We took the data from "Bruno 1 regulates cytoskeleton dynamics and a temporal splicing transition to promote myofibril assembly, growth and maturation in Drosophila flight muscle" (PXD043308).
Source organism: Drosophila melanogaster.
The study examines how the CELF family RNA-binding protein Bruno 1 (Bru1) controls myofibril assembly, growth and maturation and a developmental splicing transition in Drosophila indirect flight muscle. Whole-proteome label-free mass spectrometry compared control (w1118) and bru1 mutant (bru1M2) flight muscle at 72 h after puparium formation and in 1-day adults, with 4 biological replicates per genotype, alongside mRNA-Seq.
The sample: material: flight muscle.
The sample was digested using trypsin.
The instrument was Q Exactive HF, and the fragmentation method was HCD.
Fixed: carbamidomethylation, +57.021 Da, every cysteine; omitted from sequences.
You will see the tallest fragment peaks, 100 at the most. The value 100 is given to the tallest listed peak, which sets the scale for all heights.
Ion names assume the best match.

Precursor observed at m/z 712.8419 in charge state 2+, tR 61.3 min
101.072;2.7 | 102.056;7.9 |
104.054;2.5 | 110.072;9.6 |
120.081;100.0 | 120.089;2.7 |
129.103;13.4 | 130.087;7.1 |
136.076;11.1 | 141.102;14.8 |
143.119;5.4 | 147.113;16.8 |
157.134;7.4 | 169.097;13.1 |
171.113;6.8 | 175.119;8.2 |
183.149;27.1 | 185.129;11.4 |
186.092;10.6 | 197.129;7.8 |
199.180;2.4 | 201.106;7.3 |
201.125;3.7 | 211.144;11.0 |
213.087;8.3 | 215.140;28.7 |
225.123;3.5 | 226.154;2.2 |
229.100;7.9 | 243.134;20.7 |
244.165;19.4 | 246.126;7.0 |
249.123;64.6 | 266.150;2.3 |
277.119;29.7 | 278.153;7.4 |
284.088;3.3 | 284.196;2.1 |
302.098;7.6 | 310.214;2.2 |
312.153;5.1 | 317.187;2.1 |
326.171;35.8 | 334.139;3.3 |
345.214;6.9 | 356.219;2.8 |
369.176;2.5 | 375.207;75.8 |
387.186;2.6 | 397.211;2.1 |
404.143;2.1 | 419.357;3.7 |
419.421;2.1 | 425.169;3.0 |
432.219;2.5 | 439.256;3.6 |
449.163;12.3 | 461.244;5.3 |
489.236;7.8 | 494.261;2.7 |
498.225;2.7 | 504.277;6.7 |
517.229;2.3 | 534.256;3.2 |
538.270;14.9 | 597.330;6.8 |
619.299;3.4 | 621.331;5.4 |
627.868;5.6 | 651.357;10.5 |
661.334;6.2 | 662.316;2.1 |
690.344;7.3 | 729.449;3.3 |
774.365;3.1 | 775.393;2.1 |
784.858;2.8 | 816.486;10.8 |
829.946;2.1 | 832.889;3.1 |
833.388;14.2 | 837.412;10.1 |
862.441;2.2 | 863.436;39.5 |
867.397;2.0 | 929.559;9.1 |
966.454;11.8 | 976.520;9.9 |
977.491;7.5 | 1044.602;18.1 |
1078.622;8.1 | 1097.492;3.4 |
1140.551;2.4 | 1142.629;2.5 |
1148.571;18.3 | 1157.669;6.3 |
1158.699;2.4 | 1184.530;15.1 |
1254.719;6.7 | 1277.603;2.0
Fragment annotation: {"102.056": "E immonium", "104.054": "M immonium", "120.081": "F immonium", "129.103": "y1-H2O", "130.087": "y1-NH3", "136.076": "Y immonium", "147.113": "y1", "183.149": "internal LP-CO", "201.106": "internal PM-CO", "211.144": "internal LP", "213.087": "internal PD", "229.100": "internal PM", "249.123": "a2", "277.119": "b2", "278.153": "y2", "284.088": "internal EGD-H2O", "302.098": "internal EGD", "326.171": "internal DLP", "334.139": "b3", "375.207": "y3", "432.219": "y7 2+", "439.256": "internal LPDL", "449.163": "b4", "489.236": "internal PDLY", "538.270": "y4", "651.357": "y5", "863.436": "y7", "976.520": "y8", "1148.571": "y10", "1277.603": "y11"}
Shortlist:
  FEGDLPDLYPMK (99%)
Mods: none | Calculated monoisotopic mass: 1423.6694 Da | Mass error: -0.1 ppm | Explained intensity: 56% | Order taken from the database: P6-D7
Likely interfering peptide: ELSMEFADITDR (2+, m/z 713.83): y1 175.119, b2 243.134, y4 504.277, y6 690.344, y7 837.412, y8 966.454, y9 1097.492, y10 1184.530